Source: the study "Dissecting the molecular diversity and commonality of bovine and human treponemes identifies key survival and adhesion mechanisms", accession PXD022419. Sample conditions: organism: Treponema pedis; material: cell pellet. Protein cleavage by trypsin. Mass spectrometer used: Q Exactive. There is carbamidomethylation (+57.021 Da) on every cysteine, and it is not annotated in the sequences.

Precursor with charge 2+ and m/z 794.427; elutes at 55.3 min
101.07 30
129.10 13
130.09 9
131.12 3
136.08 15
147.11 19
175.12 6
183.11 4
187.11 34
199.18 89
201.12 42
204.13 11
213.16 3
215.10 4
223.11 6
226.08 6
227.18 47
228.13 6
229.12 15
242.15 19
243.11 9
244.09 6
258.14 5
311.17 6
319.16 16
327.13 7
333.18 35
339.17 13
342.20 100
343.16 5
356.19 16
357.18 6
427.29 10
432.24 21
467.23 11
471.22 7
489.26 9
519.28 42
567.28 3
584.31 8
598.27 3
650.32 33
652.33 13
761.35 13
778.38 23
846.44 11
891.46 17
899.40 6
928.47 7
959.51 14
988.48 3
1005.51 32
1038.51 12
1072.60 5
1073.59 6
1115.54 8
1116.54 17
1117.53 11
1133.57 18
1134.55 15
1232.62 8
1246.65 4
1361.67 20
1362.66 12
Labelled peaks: 147.11 is y1 +K, 333.18 is y3 +GE, 432.24 is y4 +V, 519.28 is y5 +S, 650.32 is y6 +M, 778.38 is y7 +Q, 891.46 is y8 +L, 1005.51 is y9 +N, 1133.57 is y10 +Q, 567.28 is y10(2+), 1246.65 is y11 +I, 1361.67 is y12 +D, 227.18 is b2 +LL, 342.20 is b3 +D, 129.10 is y1-18, 130.09 is y1-17, 258.14 is y2-18, 761.35 is y7-17, 988.48 is y9-17, 1116.54 is y10-17, 199.18 is a2, 187.11 is internal SV, 201.12 is internal LD-28, 228.13 is internal NL, 229.12 is internal LD, 242.15 is internal IQ, 243.11 is internal QN, 356.19 is internal IQN, 357.18 is internal DIQ, 471.22 is internal DIQN, 101.07 is Q immonium
Proposed peptide: LLDIQNLQMSVGEK
Confidence in the match: 0.99
Modifications: none | Theoretical neutral mass: 1586.8338 Da | Explained intensity: 73% | Bond coverage: 11 of 13 | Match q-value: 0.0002
Another precursor seems to contribute: DVQDTVYIYGIDGK, 2+, precursor 793.39. Ions: 204.13 is y2, 215.10 is b2, 319.16 is y3, 343.16 is b3, 489.26 is y5, 652.33 is y6